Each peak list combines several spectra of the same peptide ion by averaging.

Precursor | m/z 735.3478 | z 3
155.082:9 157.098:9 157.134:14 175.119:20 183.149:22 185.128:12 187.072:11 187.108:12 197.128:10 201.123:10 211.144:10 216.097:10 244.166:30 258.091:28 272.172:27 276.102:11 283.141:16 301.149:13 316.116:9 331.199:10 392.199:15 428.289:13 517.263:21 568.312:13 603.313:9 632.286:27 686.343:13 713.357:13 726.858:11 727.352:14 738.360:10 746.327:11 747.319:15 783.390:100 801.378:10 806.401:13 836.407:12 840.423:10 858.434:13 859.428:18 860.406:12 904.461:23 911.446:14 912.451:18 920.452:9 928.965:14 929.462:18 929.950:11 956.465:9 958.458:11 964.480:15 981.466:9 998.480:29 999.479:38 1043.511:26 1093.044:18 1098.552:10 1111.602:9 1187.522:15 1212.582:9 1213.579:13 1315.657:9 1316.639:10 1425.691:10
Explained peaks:
244.166 → y2
331.199 → y3
517.263 → y5
632.286 → y6
747.319 → y7
860.406 → y8
1316.639 → y12
727.352 → y13^2
836.407 → y15^2
929.462 → y17^2
276.102 → b3
157.098 → y3-18^2
920.452 → y17-18^2
956.465 → y18-17^2
258.091 → b3-18
929.950 → y17^2 isotope
Rank 1: GSMASVAFHLNTQLN[+0.9840]N[+0.9840]GESPK
Chance of being right: 65%
Other candidates: GSMASVAFHLN[+0.9840]TQLNN[+0.9840]GESPK [30%]
From protein: ADP-L-glycero-D-manno-heptose-6-epimerase (hldD, P67910); Location: 179-199

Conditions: The sample was sourced from Escherichia coli. Fragmentation used: HCD.